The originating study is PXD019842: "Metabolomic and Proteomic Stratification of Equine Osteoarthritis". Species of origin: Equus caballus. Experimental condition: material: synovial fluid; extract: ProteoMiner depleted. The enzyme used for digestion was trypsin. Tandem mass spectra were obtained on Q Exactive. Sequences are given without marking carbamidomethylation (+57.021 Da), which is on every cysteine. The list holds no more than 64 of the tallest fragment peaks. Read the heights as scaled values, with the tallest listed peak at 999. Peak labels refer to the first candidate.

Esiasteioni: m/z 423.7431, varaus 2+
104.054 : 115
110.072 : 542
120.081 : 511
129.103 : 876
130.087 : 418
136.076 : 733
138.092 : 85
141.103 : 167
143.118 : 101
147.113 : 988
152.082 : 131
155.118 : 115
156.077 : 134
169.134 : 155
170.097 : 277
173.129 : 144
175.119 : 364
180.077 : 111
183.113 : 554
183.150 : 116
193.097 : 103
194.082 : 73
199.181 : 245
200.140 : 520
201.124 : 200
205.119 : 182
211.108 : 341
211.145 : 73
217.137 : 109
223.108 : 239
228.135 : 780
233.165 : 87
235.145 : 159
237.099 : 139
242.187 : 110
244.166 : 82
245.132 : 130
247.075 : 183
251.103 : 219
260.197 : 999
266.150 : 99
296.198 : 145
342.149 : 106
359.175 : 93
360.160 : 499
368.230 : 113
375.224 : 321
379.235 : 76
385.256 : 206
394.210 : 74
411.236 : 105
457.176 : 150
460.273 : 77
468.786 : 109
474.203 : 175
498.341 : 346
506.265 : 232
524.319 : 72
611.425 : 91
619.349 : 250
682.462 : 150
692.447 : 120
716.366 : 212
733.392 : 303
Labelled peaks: 147.113: y_1 +K; 260.197: y_2 +I; 375.224: y_3 +D; 506.265: y_4 +M; 619.349: y_5 +L; 733.392: y_6 +N; 228.135: b_2 +LN; 129.103: y_1-H2O; 130.087: y_1-NH3; 242.187: y_2-H2O; 716.366: y_6-NH3; 211.108: b_2-NH3; 200.140: a_2; 359.175: int. NLM; 360.160: int. LMD; 474.203: int. NLMD; 104.054: imm M
Candidate sequences:
1. LNLMDIK, 0.99
Elemental formula: C37H67N9O11S
Calculated monoisotopic mass: 845.4681 Da
Explained intensity: 46%
Bonds covered: 6 of 6
Neutral mass: 845.472 Da
Termini: one end was not made by the enzyme
Residues the ladder does not order: none